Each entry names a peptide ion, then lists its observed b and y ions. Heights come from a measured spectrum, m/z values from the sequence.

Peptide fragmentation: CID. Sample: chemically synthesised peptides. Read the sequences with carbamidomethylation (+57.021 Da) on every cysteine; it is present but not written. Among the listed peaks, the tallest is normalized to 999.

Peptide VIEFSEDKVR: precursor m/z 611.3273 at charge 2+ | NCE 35
	(175.119,22) y(1)
	(213.160,191) b(2)
	(274.187,58) y(2)
	(323.680,8) y(5)^2
	(342.202,165) b(3)
	(367.196,36) y(6)^2
	(402.282,458) y(3)
	(440.730,211) y(7)^2
	(474.737,2) b(8)^2
	(489.271,86) b(4)
	(505.251,915) y(8)^2
	(517.309,141) y(4)
	(524.271,29) b(9)^2
	(561.793,277) y(9)^2
	(576.303,47) b(5)
	(646.352,143) y(5)
	(705.345,23) b(6)
	(733.384,555) y(6)
	(820.372,145) b(7)
	(880.452,727) y(7)
	(948.467,24) b(8)
	(1009.495,999) y(8)
	(1047.536,85) b(9)
	(1122.579,18) y(9)

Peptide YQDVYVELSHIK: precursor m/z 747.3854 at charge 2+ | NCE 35
	(260.197,24) y(2)
	(292.129,200) b(2)
	(397.256,62) y(3)
	(407.156,326) b(3)
	(413.245,2) y(7)^2
	(484.288,198) y(4)
	(494.777,11) y(8)^2
	(506.225,129) b(4)
	(544.311,10) y(9)^2
	(597.372,157) y(5)
	(601.824,116) y(10)^2
	(617.791,18) b(10)^2
	(665.854,79) y(11)^2
	(669.288,90) b(5)
	(674.333,7) b(11)^2
	(726.414,380) y(6)
	(768.356,45) b(6)
	(825.483,477) y(7)
	(897.399,37) b(7)
	(988.546,999) y(8)
	(1010.483,53) b(8)
	(1087.615,215) y(9)
	(1097.515,26) b(9)
	(1202.642,674) y(10)
	(1234.574,45) b(10)
	(1330.700,7) y(11)
	(1347.658,89) b(11)

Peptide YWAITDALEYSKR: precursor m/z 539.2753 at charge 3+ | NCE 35
	(175.119,10) y(1)
	(277.158,12) y(4)^2
	(303.214,5) y(2)
	(341.680,4) y(5)^2
	(350.150,289) b(2)
	(390.246,11) y(3)
	(398.222,5) y(6)^2
	(421.187,50) b(3)
	(433.740,37) y(7)^2
	(491.254,22) y(8)^2
	(534.271,1) b(4)
	(541.777,5) y(9)^2
	(553.309,19) y(4)
	(598.320,137) y(10)^2
	(633.838,999) y(11)^2
	(682.352,40) y(5)
	(721.354,5) b(12)^2
	(726.878,189) y(12)^2
	(750.346,6) b(6)
	(795.436,8) y(6)
	(821.383,4) b(7)
	(866.473,10) y(7)
	(934.467,2) b(8)
	(981.500,3) y(8)
	(1063.510,1) b(9)
	(1082.548,3) y(9)
	(1195.632,1) y(10)
	(1266.669,1) y(11)

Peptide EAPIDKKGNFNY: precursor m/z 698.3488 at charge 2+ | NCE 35
	(201.087,1) b(2)
	(296.124,18) y(2)
	(298.140,4) b(3)
	(327.676,1) b(6)^2
	(391.724,1) b(7)^2
	(411.224,6) b(4)
	(435.727,25) y(7)^2
	(443.193,11) y(3)
	(493.241,22) y(8)^2
	(526.251,20) b(5)
	(549.783,13) y(9)^2
	(550.790,9) b(10)^2
	(557.235,2) y(4)
	(598.309,999) y(10)^2
	(607.812,131) b(11)^2
	(614.257,13) y(5)
	(633.828,304) y(11)^2
	(654.346,2) b(6)
	(742.352,63) y(6)
	(782.441,19) b(7)
	(839.462,7) b(8)
	(870.447,305) y(7)
	(953.505,21) b(9)
	(985.474,130) y(8)
	(1098.558,36) y(9)
	(1100.573,28) b(10)
	(1195.611,46) y(10)
	(1214.616,3) b(11)

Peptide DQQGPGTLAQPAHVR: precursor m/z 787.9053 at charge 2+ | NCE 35
	(244.093,19) b(2)
	(274.187,42) y(2)
	(372.151,19) b(3)
	(411.246,79) y(3)
	(429.173,35) b(4)
	(446.262,6) y(8)^2
	(482.283,33) y(4)
	(525.296,11) y(10)^2
	(526.226,4) b(5)
	(573.823,116) y(11)^2
	(579.336,999) y(5)
	(583.247,13) b(6)
	(602.333,228) y(12)^2
	(651.315,10) b(13)^2
	(666.363,168) y(13)^2
	(684.295,37) b(7)
	(707.395,309) y(6)
	(730.392,346) y(14)^2
	(778.432,553) y(7)
	(797.379,23) b(8)
	(868.416,59) b(9)
	(891.516,245) y(8)
	(992.564,76) y(9)
	(996.474,145) b(10)
	(1049.585,35) y(10)
	(1093.527,5) b(11)
	(1146.638,287) y(11)
	(1164.564,19) b(12)
	(1203.659,260) y(12)
	(1301.623,70) b(13)
	(1331.718,27) y(13)
	(1400.692,83) b(14)

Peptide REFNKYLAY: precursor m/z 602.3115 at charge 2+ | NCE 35
	(182.081,76) y(1)
	(253.118,170) y(2)
	(274.135,2) b(4)^2
	(286.151,90) b(2)
	(329.184,26) y(5)^2
	(338.182,60) b(5)^2
	(366.202,62) y(3)
	(386.205,3) y(6)^2
	(419.714,130) b(6)^2
	(433.219,181) b(3)
	(459.740,2) y(7)^2
	(476.256,999) b(7)^2
	(511.775,868) b(8)^2
	(529.266,64) y(4)
	(547.262,385) b(4)
	(657.361,42) y(5)
	(675.357,524) b(5)
	(771.404,20) y(6)
	(838.421,394) b(6)
	(918.472,20) y(7)
	(951.505,352) b(7)
	(1022.542,35) b(8)
	(1047.515,11) y(8)

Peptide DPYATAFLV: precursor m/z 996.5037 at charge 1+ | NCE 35
	(376.150,7) b(3)
	(378.239,1) y(3)
	(447.187,11) b(4)
	(449.276,1) y(4)
	(548.235,34) b(5)
	(550.324,15) y(5)
	(619.272,117) b(6)
	(621.361,10) y(6)
	(766.341,500) b(7)
	(784.424,7) y(7)
	(879.425,999) b(8)
	(881.477,7) y(8)

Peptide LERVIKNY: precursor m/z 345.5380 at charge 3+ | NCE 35
	(182.081,68) y(1)
	(200.121,8) b(3)^2
	(243.134,33) b(2)
	(249.655,28) b(4)^2
	(269.155,12) y(4)^2
	(296.124,25) y(2)
	(306.197,18) b(5)^2
	(318.689,8) y(5)^2
	(370.245,41) b(6)^2
	(396.740,314) y(6)^2
	(399.235,11) b(3)
	(424.219,80) y(3)
	(427.266,171) b(7)^2
	(461.261,999) y(7)^2
	(498.303,37) b(4)
	(537.303,35) y(4)
	(611.388,20) b(5)
	(636.372,3) y(5)
	(739.482,14) b(6)

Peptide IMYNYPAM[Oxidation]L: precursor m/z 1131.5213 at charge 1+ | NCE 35
	(350.174,15) y(3)
	(408.195,5) b(3)
	(447.227,999) y(4)
	(522.238,17) b(4)
	(610.291,252) y(5)
	(685.301,142) b(5)
	(724.333,85) y(6)
	(782.354,22) b(6)
	(853.391,72) b(7)
	(887.397,198) y(7)
	(1000.427,315) b(8)
	(1018.437,14) y(8)

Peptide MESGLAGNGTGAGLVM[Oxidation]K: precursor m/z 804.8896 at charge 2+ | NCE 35
	(261.090,31) b(2)
	(294.148,116) y(2)
	(348.122,31) b(3)
	(393.217,115) y(3)
	(405.144,18) b(4)
	(425.229,23) y(9)^2
	(482.250,14) y(10)^2
	(506.301,51) y(4)
	(518.228,100) b(5)
	(546.279,7) y(12)^2
	(563.322,333) y(5)
	(589.265,201) b(6)
	(602.821,15) y(13)^2
	(631.332,41) y(14)^2
	(634.359,101) y(6)
	(646.286,48) b(7)
	(674.848,365) y(15)^2
	(691.381,330) y(7)
	(739.369,30) y(16)^2
	(760.329,101) b(8)
	(792.428,113) y(8)
	(817.351,15) b(9)
	(849.450,357) y(9)
	(918.399,60) b(10)
	(963.493,183) y(10)
	(975.420,13) b(11)
	(1020.514,999) y(11)
	(1046.457,95) b(12)
	(1091.551,743) y(12)
	(1103.479,24) b(13)
	(1204.635,53) y(13)
	(1216.563,68) b(14)
	(1261.657,73) y(14)
	(1315.631,104) b(15)
	(1348.689,67) y(15)
	(1462.667,63) b(16)
	(1477.732,3) y(16)

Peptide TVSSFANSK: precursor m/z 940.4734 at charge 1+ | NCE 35
	(288.155,13) b(3)
	(348.188,215) y(3)
	(375.187,55) b(4)
	(419.225,326) y(4)
	(522.256,39) b(5)
	(566.293,252) y(5)
	(593.293,53) b(6)
	(653.325,342) y(6)
	(707.336,74) b(7)
	(740.357,999) y(7)
	(794.368,206) b(8)
	(839.426,27) y(8)